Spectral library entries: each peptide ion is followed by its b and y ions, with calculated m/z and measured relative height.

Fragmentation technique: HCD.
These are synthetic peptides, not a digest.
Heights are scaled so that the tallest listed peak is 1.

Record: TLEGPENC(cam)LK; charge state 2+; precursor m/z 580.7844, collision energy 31
147.11 [0.27] y(1), 215.14 [0.85] b(2), 260.20 [0.04] y(2), 344.18 [0.10] b(3), 380.69 [0.12] y(6)^2, 401.20 [0.03] b(4), 409.20 [0.05] y(7)^2, 420.23 [0.13] y(3)
473.72 [0.03] y(8)^2, 498.26 [0.04] b(5), 530.26 [0.03] y(9)^2, 534.27 [0.20] y(4), 663.31 [0.09] y(5), 760.37 [0.39] y(6), 817.39 [1.00] y(7), 946.43 [1.00] y(8)

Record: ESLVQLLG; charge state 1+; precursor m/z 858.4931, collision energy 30
189.12 [0.20] y(2), 217.08 [0.24] b(2), 330.17 [1.00] b(3), 429.23 [0.56] b(4), 430.27 [0.19] y(4), 557.29 [0.53] b(5), 670.38 [0.59] b(6), 783.46 [0.11] b(7)

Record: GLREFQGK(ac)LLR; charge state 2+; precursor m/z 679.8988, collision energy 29
171.11 [0.16] b(2), 175.12 [1.00] y(1), 288.20 [0.10] y(2), 327.21 [0.32] b(3), 401.29 [0.08] y(3), 456.26 [0.14] b(4), 479.76 [0.39] b(8)^2, 594.85 [0.26] y(9)^2
603.32 [0.12] b(5), 628.41 [0.43] y(5), 731.38 [0.28] b(6), 756.47 [0.33] y(6), 788.40 [0.12] b(7), 903.54 [0.72] y(7), 958.51 [0.44] b(8), 1032.58 [0.83] y(8)
1071.59 [0.50] b(9), 1184.68 [0.80] b(10)

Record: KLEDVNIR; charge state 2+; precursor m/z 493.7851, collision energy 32
175.12 [0.12] y(1), 242.19 [0.08] b(2), 288.20 [0.05] y(2), 371.23 [0.03] b(3), 402.25 [0.06] y(3), 486.26 [0.05] b(4), 501.31 [0.42] y(4), 616.34 [0.30] y(5)
699.37 [0.01] b(6), 745.38 [1.00] y(6), 858.47 [0.85] y(7)

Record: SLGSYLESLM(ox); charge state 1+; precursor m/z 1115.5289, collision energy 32
166.05 [1.00] y(1), 201.12 [0.26] b(2), 258.14 [0.19] b(3), 279.14 [0.57] y(2), 345.18 [0.24] b(4), 366.17 [0.31] y(3), 495.21 [0.15] y(4), 508.24 [0.27] b(5)
608.30 [0.15] y(5), 621.32 [0.14] b(6), 750.37 [0.10] b(7), 771.36 [0.04] y(6), 837.40 [0.05] b(8), 915.41 [0.01] y(8), 950.48 [0.02] b(9)

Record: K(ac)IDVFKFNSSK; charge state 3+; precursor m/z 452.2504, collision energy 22
147.11 [0.03] y(1), 234.14 [0.01] y(2), 284.20 [0.12] b(2), 291.65 [0.03] y(5)^2, 321.18 [0.02] y(3), 355.70 [0.05] y(6)^2, 387.23 [0.01] b(6)^2, 399.22 [0.09] b(3)
429.23 [0.10] y(7)^2, 435.22 [0.05] y(4), 460.77 [0.01] b(7)^2, 478.76 [0.16] y(8)^2, 498.29 [0.08] b(4), 517.79 [0.01] b(8)^2, 536.28 [1.00] y(9)^2, 582.29 [0.20] y(5)
592.82 [0.28] y(10)^2, 645.36 [0.04] b(5), 710.38 [0.04] y(6), 857.45 [0.03] y(7)

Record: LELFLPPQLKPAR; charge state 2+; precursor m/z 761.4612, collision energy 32
175.12 [0.02] y(1), 243.13 [0.22] b(2), 343.21 [0.04] y(3), 356.22 [0.20] b(3), 405.25 [0.06] y(7)^2, 453.78 [0.33] y(8)^2, 471.30 [0.02] y(4), 503.29 [0.10] b(4)
510.32 [0.03] y(9)^2, 584.39 [0.02] y(5), 640.40 [0.02] y(11)^2, 704.92 [0.01] y(12)^2, 809.50 [0.11] y(7), 906.55 [1.00] y(8), 1019.64 [0.13] y(9), 1166.70 [0.10] y(10)
1279.79 [0.03] y(11)

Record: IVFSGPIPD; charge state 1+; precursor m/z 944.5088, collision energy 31
213.16 [0.20] b(2), 231.10 [1.00] y(2), 360.23 [0.08] b(3), 441.23 [0.08] y(4), 447.26 [0.06] b(4), 498.26 [0.05] y(5), 504.28 [0.11] b(5), 585.29 [0.03] y(6)
601.33 [0.18] b(6), 714.42 [0.11] b(7), 732.36 [0.02] y(7)

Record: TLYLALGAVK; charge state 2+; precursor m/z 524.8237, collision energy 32
147.11 [0.05] y(1), 215.14 [0.52] b(2), 246.18 [0.05] y(2), 317.22 [0.04] y(3), 374.24 [0.14] y(4), 378.20 [0.11] b(3), 417.76 [0.02] y(8)^2, 487.32 [0.15] y(5)
491.29 [0.01] b(4), 558.36 [0.44] y(6), 671.45 [0.40] y(7), 834.51 [1.00] y(8), 947.59 [0.02] y(9)

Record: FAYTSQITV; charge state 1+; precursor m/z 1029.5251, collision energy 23
219.11 [0.01] b(2), 332.22 [0.02] y(3), 382.18 [0.04] b(3), 460.28 [0.08] y(4), 483.22 [0.09] b(4), 547.31 [0.08] y(5), 570.26 [0.05] b(5), 648.36 [0.11] y(6)
698.31 [0.45] b(6), 811.40 [1.00] b(7), 912.45 [0.24] b(8)

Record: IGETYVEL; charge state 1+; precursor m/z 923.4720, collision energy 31
171.11 [0.43] b(2), 261.14 [0.22] y(2), 300.16 [1.00] b(3), 401.20 [0.73] b(4), 564.27 [0.95] b(5), 663.33 [0.48] b(6), 792.38 [0.12] b(7)

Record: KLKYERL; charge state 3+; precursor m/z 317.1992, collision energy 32
132.10 [0.02] y(1), 242.19 [0.05] b(2), 288.20 [0.17] y(2), 354.71 [0.13] y(5)^2, 411.25 [0.03] y(6)^2, 417.25 [0.27] y(3), 580.31 [1.00] y(4), 708.40 [0.31] y(5)

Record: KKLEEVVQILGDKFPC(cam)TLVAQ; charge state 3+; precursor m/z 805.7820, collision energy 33
129.10 [0.14] b(2)^2, 147.08 [0.93] y(1), 218.11 [1.00] y(2), 257.20 [0.06] b(2), 317.18 [0.07] y(3), 364.22 [0.01] b(6)^2, 370.28 [0.04] b(3), 413.76 [0.02] b(7)^2
477.78 [0.12] b(8)^2, 499.32 [0.03] b(4), 534.33 [0.13] b(9)^2, 590.87 [0.07] b(10)^2, 628.37 [0.05] b(5), 676.89 [0.02] b(12)^2, 727.43 [0.11] b(6), 740.94 [0.02] b(13)^2
788.40 [0.03] y(7), 814.47 [0.07] b(14)^2, 826.50 [0.12] b(7), 943.02 [0.03] b(16)^2, 954.56 [0.11] b(8), 993.54 [0.10] b(17)^2, 1050.08 [0.10] b(18)^2, 1067.65 [0.10] b(9)
1099.62 [0.04] b(19)^2, 1135.13 [0.01] b(20)^2, 1180.73 [0.05] b(10), 1235.61 [0.01] y(11)

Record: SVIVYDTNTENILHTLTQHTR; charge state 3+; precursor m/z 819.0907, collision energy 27
175.12 [0.02] y(1), 187.11 [0.21] b(2), 300.19 [0.31] b(3), 399.26 [0.11] b(4), 413.23 [0.02] y(3), 562.32 [0.01] b(5), 642.33 [0.02] y(5), 667.37 [0.02] y(11)^2
731.89 [0.01] y(12)^2, 755.42 [0.02] y(6), 778.40 [0.01] b(7), 782.42 [0.04] y(13)^2, 800.40 [0.02] b(14)^2, 839.44 [0.05] y(14)^2, 856.46 [0.06] y(7), 889.96 [0.22] y(15)^2
892.44 [0.04] b(8), 947.47 [0.38] y(16)^2, 993.52 [0.09] y(8), 1029.01 [1.00] y(17)^2, 1078.54 [0.55] y(18)^2, 1106.61 [0.06] y(9), 1135.08 [0.19] y(19)^2